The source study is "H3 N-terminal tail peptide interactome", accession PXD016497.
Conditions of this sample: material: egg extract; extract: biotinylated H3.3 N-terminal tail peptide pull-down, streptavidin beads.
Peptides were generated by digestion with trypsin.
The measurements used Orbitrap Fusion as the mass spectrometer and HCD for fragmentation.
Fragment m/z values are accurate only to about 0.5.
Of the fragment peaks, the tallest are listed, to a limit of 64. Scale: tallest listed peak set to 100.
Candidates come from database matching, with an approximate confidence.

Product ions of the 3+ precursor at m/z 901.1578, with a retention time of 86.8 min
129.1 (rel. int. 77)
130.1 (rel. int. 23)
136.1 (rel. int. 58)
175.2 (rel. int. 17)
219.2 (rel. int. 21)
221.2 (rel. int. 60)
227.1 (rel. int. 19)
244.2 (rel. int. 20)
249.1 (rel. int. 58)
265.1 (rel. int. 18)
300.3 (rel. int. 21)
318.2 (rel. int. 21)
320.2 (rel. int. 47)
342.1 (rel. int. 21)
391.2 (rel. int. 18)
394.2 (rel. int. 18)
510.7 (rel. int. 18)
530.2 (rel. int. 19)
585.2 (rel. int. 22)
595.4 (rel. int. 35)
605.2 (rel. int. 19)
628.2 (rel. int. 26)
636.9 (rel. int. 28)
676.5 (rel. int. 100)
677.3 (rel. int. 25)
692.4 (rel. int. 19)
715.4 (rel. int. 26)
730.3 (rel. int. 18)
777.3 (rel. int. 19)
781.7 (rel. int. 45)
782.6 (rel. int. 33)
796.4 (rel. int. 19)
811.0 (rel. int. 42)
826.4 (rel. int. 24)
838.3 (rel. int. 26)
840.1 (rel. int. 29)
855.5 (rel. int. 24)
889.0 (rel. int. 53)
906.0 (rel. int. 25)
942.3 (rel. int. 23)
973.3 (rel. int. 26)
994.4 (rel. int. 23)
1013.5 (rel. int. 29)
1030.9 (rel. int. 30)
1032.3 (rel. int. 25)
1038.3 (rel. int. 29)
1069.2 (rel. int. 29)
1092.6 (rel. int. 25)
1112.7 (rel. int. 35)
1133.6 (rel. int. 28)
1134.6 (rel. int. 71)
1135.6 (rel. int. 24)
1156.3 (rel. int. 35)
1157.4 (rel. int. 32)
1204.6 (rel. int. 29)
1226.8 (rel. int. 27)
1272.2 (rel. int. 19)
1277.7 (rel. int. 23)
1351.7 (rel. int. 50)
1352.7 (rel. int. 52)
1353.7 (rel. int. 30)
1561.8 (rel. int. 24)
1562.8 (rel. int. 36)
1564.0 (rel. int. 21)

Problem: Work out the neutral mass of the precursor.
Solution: 2700.452 Da [(m/z − 1.00728) × 3].

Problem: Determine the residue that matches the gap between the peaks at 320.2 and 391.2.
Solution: For a gap of 71.0, the match is alanine (A), with residue mass 71.0.

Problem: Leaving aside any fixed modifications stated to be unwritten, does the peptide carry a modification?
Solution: No, nothing to report.

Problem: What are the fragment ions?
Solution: y1 +R at 175.2; y5 at 585.2; y7 +IQ at 826.4; y12 at 1351.7; y12^2 at 676.5; y14 +PI at 1561.8; y14^2 at 781.7; y15^2 +L at 838.3; y19^2 at 1030.9; y20^2 +Y at 1112.7; y21^2 +S at 1156.3; b2 +TF at 249.1; b3 +A at 320.2; b4 +A at 391.2; b14-H2O^2 at 715.4; a2 at 221.2; immonium Y at 136.1; y12 isotope at 1352.7

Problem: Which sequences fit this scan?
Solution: {"TFAASYGTDLLPIPGQKDIQPSLIR": "99%"}

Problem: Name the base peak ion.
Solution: The ion at m/z 676.5 is y12^2, corresponding to the last 12 residues (PGQKDIQPSLIR), charge 2+.

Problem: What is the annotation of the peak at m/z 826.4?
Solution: m/z 826.4 = y7; the last 7 residues (IQPSLIR), charge 1+.

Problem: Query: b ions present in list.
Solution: b2, b3 and b4.